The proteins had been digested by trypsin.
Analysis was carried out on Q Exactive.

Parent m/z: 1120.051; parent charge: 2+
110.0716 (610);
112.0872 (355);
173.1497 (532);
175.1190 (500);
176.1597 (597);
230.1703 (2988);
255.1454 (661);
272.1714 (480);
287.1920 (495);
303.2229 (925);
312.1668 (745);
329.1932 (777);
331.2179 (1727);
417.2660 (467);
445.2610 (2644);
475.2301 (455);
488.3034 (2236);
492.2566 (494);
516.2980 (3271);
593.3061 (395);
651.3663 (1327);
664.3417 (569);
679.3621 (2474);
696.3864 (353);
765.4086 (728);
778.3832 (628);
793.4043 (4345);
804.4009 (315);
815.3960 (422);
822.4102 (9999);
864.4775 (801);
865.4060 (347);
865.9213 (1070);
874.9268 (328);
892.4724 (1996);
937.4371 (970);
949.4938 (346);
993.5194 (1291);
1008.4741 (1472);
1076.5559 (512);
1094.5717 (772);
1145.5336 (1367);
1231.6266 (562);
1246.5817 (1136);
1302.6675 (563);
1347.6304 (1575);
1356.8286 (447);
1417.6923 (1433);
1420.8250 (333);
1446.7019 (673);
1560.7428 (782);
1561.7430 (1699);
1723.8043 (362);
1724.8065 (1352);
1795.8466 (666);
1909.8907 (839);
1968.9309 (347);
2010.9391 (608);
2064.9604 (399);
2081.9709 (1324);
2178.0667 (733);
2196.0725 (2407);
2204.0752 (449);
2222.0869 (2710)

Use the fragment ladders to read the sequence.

The 2+ precursor at m/z 1120.051 corresponds to a neutral mass of 2238.087 Da.

From a start of water plus a proton (19.018), the y ions read from the C-terminal end:
y1 175.1190: +156.1012 = R
y2 272.1714: +97.0524 = P
y3 329.1932: +57.0218 = G
y4 492.2566: +163.0634 = Y
y5 593.3061: +101.0495 = T
y6 664.3417: +71.0356 = A
y8 822.4102: +158.0685 = a gap that could be A + S, or G + T
y9 937.4371: +115.0269 = D
y10 1008.4741: +71.0370 = A
y11 1145.5336: +137.0595 = H
y12 1246.5817: +101.0481 = T
y13 1347.6304: +101.0487 = T
y14 1446.7019: +99.0715 = V
y15 1560.7428: +114.0409 = N
y16 1723.8043: +163.0615 = Y
Last y -> MH+ (whole peptide): 515.29 = residues left unassigned

b series from the N-terminal end, starting value H+ (1.007):
b1 331.2179: +330.2106 = T with the terminal +229.16
b2 445.2610: +114.0431 = N
b3 516.2980: +71.0370 = A
b4 679.3621: +163.0641 = Y
b5 793.4043: +114.0422 = N
b6 892.4724: +99.0681 = V
b7 993.5194: +101.0470 = T
b8 1094.5717: +101.0523 = T
b9 1231.6266: +137.0549 = H
b10 1302.6675: +71.0409 = A
b11 1417.6923: +115.0248 = D

Result: (+229.16)-TNAYNVTTHAD[158.0685]ATYGPR, incomplete where a mass is shown.

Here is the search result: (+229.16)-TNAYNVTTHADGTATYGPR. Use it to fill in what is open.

158.0685 Da is GT, whose residues add up to 158.069.
Whole peptide: calculated 2238.087 Da, measured 2238.087.

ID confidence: firm
Ions assigned: 175.12 y_1; 272.17 y_2; 329.19 y_3; 492.26 y_4; 593.31 y_5; 664.34 y_6; 822.41 y_8; 937.44 y_9; 1008.47 y_10; 1145.53 y_11; 1246.58 y_12; 1347.63 y_13; 1446.70 y_14; 1560.74 y_15; 1723.80 y_16; 331.22 b_1; 445.26 b_2; 516.30 b_3; 679.36 b_4; 793.40 b_5; 892.47 b_6; 993.52 b_7; 1094.57 b_8; 1231.63 b_9; 1302.67 b_10; 1417.69 b_11; 255.15 y_2-NH3; 312.17 y_3-NH3; 475.23 y_4-NH3; 804.40 y_8-H2O; 1076.56 b_8-H2O; 815.40 b_14-NH3++; 865.92 b_15-NH3++; 303.22 a_1; 417.27 a_2; 488.30 a_3; 651.37 a_4; 765.41 a_5; 864.48 a_6; 110.07 imm. H; 112.09 imm. R-NH3; 230.17 intact tag